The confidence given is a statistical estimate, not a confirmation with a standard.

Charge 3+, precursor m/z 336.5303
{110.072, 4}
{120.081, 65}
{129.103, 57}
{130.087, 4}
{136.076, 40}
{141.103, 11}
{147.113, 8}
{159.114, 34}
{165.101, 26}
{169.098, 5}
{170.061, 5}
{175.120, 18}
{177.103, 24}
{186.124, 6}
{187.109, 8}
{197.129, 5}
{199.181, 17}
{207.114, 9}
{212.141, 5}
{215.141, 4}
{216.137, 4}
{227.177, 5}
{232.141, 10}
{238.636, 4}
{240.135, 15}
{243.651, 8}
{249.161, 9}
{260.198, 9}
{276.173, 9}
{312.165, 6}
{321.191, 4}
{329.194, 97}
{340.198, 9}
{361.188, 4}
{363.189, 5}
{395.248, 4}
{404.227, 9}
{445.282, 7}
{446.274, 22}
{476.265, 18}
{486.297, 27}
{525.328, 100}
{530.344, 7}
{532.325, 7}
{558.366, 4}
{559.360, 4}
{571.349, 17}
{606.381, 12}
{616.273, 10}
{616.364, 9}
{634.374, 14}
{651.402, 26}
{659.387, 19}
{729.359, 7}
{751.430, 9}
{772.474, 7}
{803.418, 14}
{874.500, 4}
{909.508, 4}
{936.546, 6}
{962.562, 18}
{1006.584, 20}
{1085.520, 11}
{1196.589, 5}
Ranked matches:
1. AK(+57.02)FKFPGR [55%]
2. (+57.02)-AKFKFPGR [30%]
Positional isomers that this scan does not fully resolve.
Measured neutral mass: 1006.569 Da
Peak labels for the leading candidate: 120.081 Imm-F, 165.101 y3(2+), 175.120 y1, 232.141 y2, 238.636 y4(2+), 240.135 b2-17, 312.165 y3-17, 329.194 y3, 340.198 b5(2+), 404.227 b3, 476.265 y4, 532.325 b4, 751.430 y6, 936.546 y7

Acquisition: The sample was taken from Homo sapiens. The digesting enzyme was trypsin. Instrument of acquisition: Orbitrap Exploris 480. Charge deconvolution was applied to those fragments whose charge was readable.